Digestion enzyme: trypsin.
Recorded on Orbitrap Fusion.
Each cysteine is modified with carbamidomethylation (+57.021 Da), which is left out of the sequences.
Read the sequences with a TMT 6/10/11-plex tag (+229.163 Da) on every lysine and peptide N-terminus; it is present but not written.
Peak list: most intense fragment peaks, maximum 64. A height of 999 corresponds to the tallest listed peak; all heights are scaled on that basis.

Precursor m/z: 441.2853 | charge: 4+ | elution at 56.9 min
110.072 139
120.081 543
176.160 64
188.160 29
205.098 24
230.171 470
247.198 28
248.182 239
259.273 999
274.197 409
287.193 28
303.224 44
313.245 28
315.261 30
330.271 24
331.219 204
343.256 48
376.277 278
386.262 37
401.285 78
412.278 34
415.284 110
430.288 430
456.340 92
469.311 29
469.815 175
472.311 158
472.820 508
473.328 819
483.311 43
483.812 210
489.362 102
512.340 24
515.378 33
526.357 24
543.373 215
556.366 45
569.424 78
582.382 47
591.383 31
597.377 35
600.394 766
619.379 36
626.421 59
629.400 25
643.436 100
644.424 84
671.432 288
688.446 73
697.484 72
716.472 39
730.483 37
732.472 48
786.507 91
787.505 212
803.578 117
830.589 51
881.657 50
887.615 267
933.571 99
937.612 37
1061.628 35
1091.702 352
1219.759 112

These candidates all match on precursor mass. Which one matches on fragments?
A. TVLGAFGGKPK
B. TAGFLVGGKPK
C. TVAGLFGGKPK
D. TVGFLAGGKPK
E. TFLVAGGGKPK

TVLGAFGGKPK, labeled A.

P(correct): 99%
Matched peaks: [(473.33, "y(2)"), (600.39, "b(4)"), (120.08, "immonium F"), (472.82, "y(5)^2"), (230.17, "tag ion"), (430.29, "b(2)"), (1091.70, "y(6)"), (671.43, "b(5)"), (376.28, "y(1)"), (887.62, "y(4)"), (543.37, "b(3)"), (331.22, "b(1)"), (472.31, "int(GGK)"), (1219.76, "y(8)"), (643.44, "a(5)"), (830.59, "y(3)"), (582.38, "b(4)-18"), (303.22, "a(1)"), (619.38, "int(FGGK)"), (412.28, "b(2)-18"), (515.38, "a(3)"), (512.34, "int(GKP)"), (205.10, "int(FG)")]